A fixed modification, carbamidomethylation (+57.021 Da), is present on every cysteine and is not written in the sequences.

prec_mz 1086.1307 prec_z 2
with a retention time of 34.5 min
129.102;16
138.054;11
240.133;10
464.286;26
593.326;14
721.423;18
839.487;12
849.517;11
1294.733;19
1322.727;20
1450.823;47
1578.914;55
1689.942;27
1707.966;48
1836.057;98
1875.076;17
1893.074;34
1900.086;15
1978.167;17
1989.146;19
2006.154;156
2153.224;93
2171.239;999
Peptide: SALPRWKQQNIKKEKGLF
Posterior probability: 0.99
Modifications: none
Formula: C100H163N29O25
Calculated monoisotopic mass: 2170.2375 Da
Mass error: +4.3 ppm
Protein match: Villin-1 (Vil1, Q62468)
Location: 810-827
Species: Mus musculus
Observed mass: 2170.247 Da
Order not fixed by the main ion series: S1-L3, P4-K7, Q8-I11
Peak identities:
  464.29 y4
  593.33 y5
  721.42 y6
  839.49 b7
  849.52 y7
  1294.73 a11
  1322.73 b11
  1450.82 b12
  1578.91 b13
  1689.94 b14-H2O
  1707.97 b14
  1836.06 b15
  1875.08 b16-H2O
  1893.07 b16
  1900.09 y15
  1978.17 a17
  1989.15 b17-NH3
  2006.15 b17
  2171.24 precursor

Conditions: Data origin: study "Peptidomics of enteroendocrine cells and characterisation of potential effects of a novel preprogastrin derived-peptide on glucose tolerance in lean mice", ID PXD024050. This one is from Mus musculus. A protease was not used on the sample before the peptides were measured. Instrument for these spectra: Q Exactive.